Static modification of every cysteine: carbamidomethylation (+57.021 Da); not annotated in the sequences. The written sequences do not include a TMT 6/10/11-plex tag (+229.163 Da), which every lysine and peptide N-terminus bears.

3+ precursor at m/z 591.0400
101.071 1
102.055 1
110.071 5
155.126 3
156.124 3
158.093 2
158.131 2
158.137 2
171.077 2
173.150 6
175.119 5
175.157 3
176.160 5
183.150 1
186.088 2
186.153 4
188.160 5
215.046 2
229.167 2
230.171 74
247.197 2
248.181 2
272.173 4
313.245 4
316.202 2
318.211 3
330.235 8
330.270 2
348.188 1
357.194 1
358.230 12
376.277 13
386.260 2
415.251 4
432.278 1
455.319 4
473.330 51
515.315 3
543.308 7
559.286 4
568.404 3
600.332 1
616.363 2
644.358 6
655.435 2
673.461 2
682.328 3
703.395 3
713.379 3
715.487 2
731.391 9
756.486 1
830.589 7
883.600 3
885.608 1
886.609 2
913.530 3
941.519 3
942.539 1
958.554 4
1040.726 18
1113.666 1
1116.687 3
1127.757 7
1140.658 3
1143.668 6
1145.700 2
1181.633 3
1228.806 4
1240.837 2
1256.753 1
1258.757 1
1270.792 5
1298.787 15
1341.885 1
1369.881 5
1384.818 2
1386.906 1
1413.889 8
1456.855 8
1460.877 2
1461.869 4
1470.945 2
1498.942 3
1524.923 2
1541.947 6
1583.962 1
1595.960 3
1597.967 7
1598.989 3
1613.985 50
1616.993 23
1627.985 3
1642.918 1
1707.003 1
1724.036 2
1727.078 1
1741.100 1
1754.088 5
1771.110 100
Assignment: QGQTSPIKPK
Match confidence: firm
PTMs: only the fixed ones
Calculated mass: 1770.0972 Da
Precursor mass error: +0.5 ppm
Share of listed intensity explained: 59%
Bond coverage: 8 of 9
Organism: Homo sapiens
Precursor neutral mass: 1770.098 Da
Peak assignments: 101.071 (imm(Q)), 230.171 (cleaved tag), 330.235 (a_1), 358.230 (b_1), 376.277 (y_1), 415.251 (b_2), 455.319 (y_2-H2O), 473.330 (y_2), 515.315 (a_3), 543.308 (b_3), 568.404 (internal PIK), 616.363 (a_4), 644.358 (b_4), 655.435 (internal SPIK), 703.395 (a_5), 713.379 (b_5-H2O), 731.391 (b_5), 830.589 (y_3), 913.530 (a_7), 941.519 (b_7), 1040.726 (y_5), 1127.757 (y_6), 1228.806 (y_7), 1270.792 (a_8), 1298.787 (b_8), 1413.889 (y_9), 1771.110 (p)

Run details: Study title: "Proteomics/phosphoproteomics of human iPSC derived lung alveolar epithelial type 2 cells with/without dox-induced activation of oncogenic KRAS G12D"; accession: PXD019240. Origin (species): Homo sapiens. Proteolytic enzyme: trypsin. Data acquired on Q Exactive HF-X. Processing: isotope clusters collapsed and converted to charge 1; other peaks left as measured.